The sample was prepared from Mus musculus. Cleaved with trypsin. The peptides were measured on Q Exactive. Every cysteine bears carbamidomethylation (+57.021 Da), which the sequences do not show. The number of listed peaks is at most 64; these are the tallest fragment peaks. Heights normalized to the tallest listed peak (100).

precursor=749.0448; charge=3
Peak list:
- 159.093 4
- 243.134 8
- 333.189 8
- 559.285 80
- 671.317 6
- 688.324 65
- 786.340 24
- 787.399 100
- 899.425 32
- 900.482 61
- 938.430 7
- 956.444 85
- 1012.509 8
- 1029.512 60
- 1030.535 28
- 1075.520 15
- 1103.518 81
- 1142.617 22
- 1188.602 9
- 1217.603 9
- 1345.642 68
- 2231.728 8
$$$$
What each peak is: 333.189: y3, 559.285: y5, 688.324: y6, 787.399: y7, 900.482: y8, 1142.617: y10, 786.340: b6, 899.425: b7, 956.444: b8, 1103.518: b9, 1345.642: b11, 938.430: b8-18, 1075.520: a9, 243.134: internal EL
Interpretation: RQEENELGFLEIVEPEGTR
Reliability: firm
Monoisotopic mass: 2244.1022 Da
Error: +4.6 ppm
Share of listed intensity explained: 83%
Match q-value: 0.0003
Protein's organism: Mus musculus
Observed mass: 2244.113 Da
Residues the ladder does not order: R1-E6, L10-E11, P15-E16, G17-R19